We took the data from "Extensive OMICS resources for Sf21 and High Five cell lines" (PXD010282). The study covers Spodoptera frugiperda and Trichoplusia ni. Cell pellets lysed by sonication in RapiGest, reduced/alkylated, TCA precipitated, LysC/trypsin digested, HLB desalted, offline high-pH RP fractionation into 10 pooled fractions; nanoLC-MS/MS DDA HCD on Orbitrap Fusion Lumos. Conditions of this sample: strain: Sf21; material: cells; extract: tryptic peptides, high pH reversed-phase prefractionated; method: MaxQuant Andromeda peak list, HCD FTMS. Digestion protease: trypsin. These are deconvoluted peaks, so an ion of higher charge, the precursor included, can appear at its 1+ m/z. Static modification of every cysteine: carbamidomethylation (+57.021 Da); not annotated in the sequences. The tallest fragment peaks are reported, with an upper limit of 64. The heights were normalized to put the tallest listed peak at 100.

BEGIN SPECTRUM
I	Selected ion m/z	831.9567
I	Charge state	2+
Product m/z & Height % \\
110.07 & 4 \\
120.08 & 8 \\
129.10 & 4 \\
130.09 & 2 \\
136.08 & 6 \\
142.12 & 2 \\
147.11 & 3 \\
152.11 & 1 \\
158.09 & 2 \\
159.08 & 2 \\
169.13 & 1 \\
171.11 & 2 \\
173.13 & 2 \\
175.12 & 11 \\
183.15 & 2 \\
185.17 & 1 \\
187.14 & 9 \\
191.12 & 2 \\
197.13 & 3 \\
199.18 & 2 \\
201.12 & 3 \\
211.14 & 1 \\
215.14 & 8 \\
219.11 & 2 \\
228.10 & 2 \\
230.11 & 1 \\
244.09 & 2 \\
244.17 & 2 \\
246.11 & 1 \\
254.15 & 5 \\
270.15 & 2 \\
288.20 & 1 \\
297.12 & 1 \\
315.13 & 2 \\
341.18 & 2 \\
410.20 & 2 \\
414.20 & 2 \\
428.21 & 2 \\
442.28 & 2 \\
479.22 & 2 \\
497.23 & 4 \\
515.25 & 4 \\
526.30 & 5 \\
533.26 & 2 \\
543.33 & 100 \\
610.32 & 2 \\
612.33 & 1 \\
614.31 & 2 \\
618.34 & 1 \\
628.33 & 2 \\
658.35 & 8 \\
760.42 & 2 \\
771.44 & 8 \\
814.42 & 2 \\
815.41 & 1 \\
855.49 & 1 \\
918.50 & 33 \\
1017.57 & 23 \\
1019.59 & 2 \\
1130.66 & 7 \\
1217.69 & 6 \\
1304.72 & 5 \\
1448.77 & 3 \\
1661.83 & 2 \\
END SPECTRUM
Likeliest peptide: LTGSSSLVFIDPASLR - near certain
Theoretical neutral mass: 1661.8988 Da; Precursor mass error: +0.0 ppm; Intensity explained: 79%; Cleavages seen: 11 of 15; Neutral mass: 1661.899 Da; Order not shown by the fragments: L1-T2, G3-S4, P12-S14
Ion assignments: 120.08 imm F, 158.09 y1-NH3, 159.08 internal TG, 173.13 internal SL-CO, 175.12 y1, 187.14 a2, 197.13 b2-H2O, 201.12 internal SL, 215.14 b2, 228.10 internal TGS-H2O, 244.17 a3, 246.11 internal TGS, 254.15 b3-H2O, 288.20 y2, 341.18 b4-H2O, 428.21 b5-H2O, 515.25 b6-H2O, 526.30 y5-NH3, 533.26 b6, 543.33 y5, 628.33 b7-H2O, 658.35 y6, 771.44 y7, 918.50 y8, 1017.57 y9, 1130.66 y10, 1217.69 y11, 1304.72 y12, 1448.77 y14